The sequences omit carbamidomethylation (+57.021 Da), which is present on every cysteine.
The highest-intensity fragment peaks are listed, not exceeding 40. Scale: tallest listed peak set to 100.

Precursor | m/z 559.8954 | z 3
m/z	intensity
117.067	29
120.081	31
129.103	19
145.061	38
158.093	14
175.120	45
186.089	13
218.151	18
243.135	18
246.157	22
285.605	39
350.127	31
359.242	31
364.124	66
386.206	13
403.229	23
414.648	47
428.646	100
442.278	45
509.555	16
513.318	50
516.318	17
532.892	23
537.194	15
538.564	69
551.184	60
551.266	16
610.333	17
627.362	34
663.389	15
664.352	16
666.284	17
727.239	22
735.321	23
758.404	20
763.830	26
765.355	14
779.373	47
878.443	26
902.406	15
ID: SGGGGLMEEM(ox)NAMLAR, carrying a calcium ion in place of two protons (+37.947 Da) at an undetermined site
Assignment confidence: 25%
Also possible: SGGGGLMEEMNAM(ox)LAR plus a calcium ion in place of two protons (+37.947 Da), site not determined (prob. 10%)
Too few site-determining ions to place the modification firmly.
Peak assignments, taking the likeliest candidate:
117.067	29	a2
120.081	31	?
129.103	19	?
145.061	38	b2
158.093	14	y1-NH3
175.120	45	y1
186.089	13	?
218.151	18	?
243.135	18	?
246.157	22	y2
285.605	39	?
350.127	31	?
359.242	31	y3
364.124	66	?
386.206	13	?
403.229	23	?
414.648	47	?
428.646	100	?
442.278	45	?
509.555	16	?
513.318	50	?
516.318	17	?
532.892	23	?
537.194	15	?
538.564	69	prec-CH4SO(3+)
551.184	60	?
551.266	16	?
610.333	17	?
627.362	34	?
663.389	15	?
664.352	16	?
666.284	17	?
727.239	22	b8
735.321	23	?
758.404	20	y7-CH4SO
763.830	26	?
765.355	14	?
779.373	47	?
878.443	26	?
902.406	15	?

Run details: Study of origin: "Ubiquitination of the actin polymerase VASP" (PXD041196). The material is from Homo sapiens. The sample: strain: HEK293; material: immunoprecipitated Myc-VASP gel band; genotype: overexpression of Myc-tagged human VASP; treatment: MG-132; dose: 10 µM; time: 1 h; extract: Myc immunoprecipitation. Cleavage enzyme: trypsin. Fragmentation: HCD; instrument: Q Exactive HF.